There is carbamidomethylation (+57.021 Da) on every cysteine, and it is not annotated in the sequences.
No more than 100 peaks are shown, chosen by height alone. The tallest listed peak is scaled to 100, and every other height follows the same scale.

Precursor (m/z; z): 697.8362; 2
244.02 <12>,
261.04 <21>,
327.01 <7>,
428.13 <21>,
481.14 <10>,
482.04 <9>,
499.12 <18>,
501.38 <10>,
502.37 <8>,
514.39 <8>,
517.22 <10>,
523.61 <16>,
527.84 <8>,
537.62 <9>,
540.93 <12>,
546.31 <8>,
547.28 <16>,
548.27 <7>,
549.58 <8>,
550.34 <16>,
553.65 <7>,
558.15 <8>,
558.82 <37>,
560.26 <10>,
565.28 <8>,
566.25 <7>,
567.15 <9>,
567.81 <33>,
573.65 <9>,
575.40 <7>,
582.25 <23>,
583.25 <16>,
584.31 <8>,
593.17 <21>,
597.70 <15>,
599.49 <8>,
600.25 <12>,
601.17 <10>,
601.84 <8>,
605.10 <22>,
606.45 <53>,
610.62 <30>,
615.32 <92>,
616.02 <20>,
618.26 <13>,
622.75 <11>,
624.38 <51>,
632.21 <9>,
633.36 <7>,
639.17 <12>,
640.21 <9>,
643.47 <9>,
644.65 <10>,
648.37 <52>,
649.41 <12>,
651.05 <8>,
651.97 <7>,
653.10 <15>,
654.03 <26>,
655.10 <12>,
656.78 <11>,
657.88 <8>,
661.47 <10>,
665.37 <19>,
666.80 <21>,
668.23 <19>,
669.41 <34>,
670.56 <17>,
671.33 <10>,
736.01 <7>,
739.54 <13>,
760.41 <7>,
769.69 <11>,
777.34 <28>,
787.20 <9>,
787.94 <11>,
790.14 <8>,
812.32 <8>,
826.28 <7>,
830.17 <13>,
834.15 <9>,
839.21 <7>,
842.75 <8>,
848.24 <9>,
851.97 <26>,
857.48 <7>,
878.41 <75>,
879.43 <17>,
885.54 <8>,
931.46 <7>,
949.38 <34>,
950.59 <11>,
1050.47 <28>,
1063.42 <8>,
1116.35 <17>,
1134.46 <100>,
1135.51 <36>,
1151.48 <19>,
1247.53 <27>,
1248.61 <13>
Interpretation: DQTTATETKSAIE (confidence 99%)
Theoretical neutral mass: 1393.6573 Da
Share of listed intensity explained: 42%
Protein match: Oxysterol-binding protein homolog C23B6.01c (SPCC23B6.01c, Q9UUA1)
Residues: 319-331
Organism: Schizosaccharomyces pombe
Fragment ions: 244.02 [b2], 261.04 [y2], 327.01 [b3-H2O], 428.13 [b4-H2O], 499.12 [b5-H2O], 517.22 [b5], 547.28 [y5], 548.27 [y5 iso1], 567.81 [b11++], 600.25 [b6-H2O], 618.26 [b6], 624.38 [b12++], 648.37 [y6], 649.41 [y6 iso1], 760.41 [y7-NH3], 777.34 [y7], 848.24 [b8], 878.41 [y8], 879.43 [y8 iso1], 931.46 [y9-H2O], 949.38 [y9], 1050.47 [y10], 1063.42 [b10], 1116.35 [b11-H2O], 1134.46 [b11], 1135.51 [b11 iso1], 1151.48 [y11], 1247.53 [b12], 1248.61 [b12 iso1]

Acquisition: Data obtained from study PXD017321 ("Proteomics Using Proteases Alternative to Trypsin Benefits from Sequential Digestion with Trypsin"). The origin of the sample is Schizosaccharomyces pombe OY26. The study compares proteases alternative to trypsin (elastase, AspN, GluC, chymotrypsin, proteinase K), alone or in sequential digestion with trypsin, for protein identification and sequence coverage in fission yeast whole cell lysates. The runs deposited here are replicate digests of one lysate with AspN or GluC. Conditions of this sample: strain: oy26; material: whole cell lysate; extract: in-gel digest with AspN. enzyme=Asp-N. Fragmentation by CID; spectra measured on LTQ Orbitrap Elite. Fragment tolerance: 0.5 m/z.